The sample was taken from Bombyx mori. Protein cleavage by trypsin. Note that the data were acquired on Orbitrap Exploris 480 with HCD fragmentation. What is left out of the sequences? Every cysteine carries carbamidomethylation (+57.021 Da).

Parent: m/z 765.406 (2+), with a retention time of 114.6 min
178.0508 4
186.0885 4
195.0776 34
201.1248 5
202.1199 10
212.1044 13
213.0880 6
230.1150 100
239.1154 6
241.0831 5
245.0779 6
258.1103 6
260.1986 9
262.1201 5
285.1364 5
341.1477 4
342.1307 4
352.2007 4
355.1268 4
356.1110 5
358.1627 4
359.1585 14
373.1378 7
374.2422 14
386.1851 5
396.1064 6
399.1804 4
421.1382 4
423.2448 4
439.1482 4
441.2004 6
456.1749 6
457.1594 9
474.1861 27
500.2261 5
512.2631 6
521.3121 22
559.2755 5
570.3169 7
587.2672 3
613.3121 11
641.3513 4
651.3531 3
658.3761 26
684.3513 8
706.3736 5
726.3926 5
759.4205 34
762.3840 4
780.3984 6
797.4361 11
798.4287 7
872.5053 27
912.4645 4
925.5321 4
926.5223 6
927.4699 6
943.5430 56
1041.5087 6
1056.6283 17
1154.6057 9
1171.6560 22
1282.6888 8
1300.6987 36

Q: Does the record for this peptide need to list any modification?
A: None to report.

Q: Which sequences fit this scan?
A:
  TQEDIALTHFNLK (high, 99%)

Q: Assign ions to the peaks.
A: 202.1199: a2, 212.1044: b2-H2O, 213.0880: b2-NH3, 230.1150: b2, 239.1154: int TH, 245.0779: int ED, 258.1103: int QE, 260.1986: y2, 262.1201: int FN, 285.1364: int HF, 341.1477: b3-H2O, 342.1307: b3-NH3, 352.2007: int LTH, 355.1268: int QED-H2O, 358.1627: int EDI, 359.1585: b3, 373.1378: int QED, 374.2422: y3, 386.1851: int THF, 399.1804: int HFN, 456.1749: b4-H2O, 457.1594: b4-NH3, 474.1861: b4, 500.2261: int THFN, 512.2631: int HFNL, 521.3121: y4, 559.2755: a5, 587.2672: b5, 641.3513: y5-NH3, 658.3761: y5, 706.3736: y12-NH3²⁺, 759.4205: y6, 872.5053: y7, 925.5321: y8-H2O, 926.5223: y8-NH3, 943.5430: y8, 1056.6283: y9, 1171.6560: y10, 1282.6888: y11-H2O, 1300.6987: y11